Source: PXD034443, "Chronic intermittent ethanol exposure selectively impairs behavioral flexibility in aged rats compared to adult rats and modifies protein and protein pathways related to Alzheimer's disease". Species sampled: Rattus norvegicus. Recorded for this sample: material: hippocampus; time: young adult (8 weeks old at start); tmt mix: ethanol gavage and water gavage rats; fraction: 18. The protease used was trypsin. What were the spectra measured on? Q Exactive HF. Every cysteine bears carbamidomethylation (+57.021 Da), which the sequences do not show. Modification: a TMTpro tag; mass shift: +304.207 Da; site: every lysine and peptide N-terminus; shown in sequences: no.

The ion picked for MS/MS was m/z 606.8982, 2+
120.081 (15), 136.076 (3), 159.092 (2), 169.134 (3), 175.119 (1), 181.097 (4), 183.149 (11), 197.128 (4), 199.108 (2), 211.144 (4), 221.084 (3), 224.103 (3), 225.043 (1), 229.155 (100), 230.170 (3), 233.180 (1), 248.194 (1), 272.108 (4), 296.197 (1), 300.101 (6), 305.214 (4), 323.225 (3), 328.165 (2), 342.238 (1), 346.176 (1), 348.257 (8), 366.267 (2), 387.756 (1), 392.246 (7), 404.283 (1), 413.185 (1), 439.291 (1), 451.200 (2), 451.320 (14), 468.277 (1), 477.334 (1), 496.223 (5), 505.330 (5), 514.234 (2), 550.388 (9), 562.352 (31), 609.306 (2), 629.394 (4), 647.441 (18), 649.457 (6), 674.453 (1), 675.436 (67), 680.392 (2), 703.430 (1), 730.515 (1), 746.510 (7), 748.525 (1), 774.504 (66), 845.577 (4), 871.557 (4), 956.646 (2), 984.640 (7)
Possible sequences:
  SLGIVPLPL: high
Elemental formula: C52[13C]7H102N10[15N]2O14
Theoretical neutral mass: 1211.7814 Da
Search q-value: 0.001
From protein: Microtubule-associated protein 1S (Map1s, P0C5W1)
Protein positions: 357-365
Organism: Rattus norvegicus
Observed mass: 1211.782 Da
Termini: one end was not made by the enzyme
Stretches of unproven order: P8-L9
Fragment assignments:
- internal-VP-CO, 169.134
- internal-VP, 197.128
- y2-H2O, 211.144
- y2, 229.155
- whole tag, 305.214
- y3, 342.238
- b1, 392.246
- y4, 439.291
- a2, 477.334
- b2, 505.330
- b3, 562.352
- a4, 647.441
- b4, 675.436
- a5, 746.510
- b5, 774.504
- b6, 871.557
- a7, 956.646
- b7, 984.640